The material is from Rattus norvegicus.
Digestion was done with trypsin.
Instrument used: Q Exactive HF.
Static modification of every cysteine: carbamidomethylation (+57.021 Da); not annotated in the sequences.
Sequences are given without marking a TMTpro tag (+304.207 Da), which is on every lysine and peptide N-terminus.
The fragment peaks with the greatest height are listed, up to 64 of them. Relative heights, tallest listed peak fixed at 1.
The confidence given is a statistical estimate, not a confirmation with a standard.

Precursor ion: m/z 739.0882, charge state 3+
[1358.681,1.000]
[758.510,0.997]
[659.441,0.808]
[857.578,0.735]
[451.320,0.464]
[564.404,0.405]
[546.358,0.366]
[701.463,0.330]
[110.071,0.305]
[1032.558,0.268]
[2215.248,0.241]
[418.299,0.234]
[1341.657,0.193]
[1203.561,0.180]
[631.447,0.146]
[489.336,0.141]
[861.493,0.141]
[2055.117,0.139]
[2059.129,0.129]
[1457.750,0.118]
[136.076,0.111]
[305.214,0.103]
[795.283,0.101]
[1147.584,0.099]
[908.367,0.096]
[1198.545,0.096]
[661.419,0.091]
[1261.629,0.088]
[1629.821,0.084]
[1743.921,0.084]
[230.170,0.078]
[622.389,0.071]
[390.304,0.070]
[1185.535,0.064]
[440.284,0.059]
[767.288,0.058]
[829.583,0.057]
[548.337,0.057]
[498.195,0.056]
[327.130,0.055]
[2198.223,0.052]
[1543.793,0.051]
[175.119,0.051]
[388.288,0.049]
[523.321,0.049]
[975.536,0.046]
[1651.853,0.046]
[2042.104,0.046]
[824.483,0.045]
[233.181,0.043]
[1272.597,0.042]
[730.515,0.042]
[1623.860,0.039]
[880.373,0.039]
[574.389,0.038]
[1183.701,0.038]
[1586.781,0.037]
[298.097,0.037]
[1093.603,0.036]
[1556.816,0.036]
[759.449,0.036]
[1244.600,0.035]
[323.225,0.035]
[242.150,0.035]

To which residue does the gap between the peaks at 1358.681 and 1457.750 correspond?
A residue mass of 99.068, that of valine (V), matches the observed gap of 99.069.

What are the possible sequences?
LAGIVVPNDGNCHLK
How sure: high, 99%

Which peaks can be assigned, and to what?
1358.681: y9
758.510: b5
659.441: b4
857.578: b6
451.320: y1
564.404: y2
546.358: b3
701.463: y3
110.071: imm(H)
1032.558: y6
2215.248: precursor
418.299: b1
1341.657: y9-NH3
631.447: a4
489.336: b2
861.493: y4
1457.750: y10
305.214: cleaved tag
1147.584: y7
1261.629: y8
390.304: a1
829.583: a6
498.195: int(PNDGN)
327.130: int(PND)
975.536: y5
1651.853: b13
730.515: a5
1623.860: a13
1183.701: b9
298.097: int(CH)
1556.816: y11
1244.600: y8-NH3
242.150: int(AGI)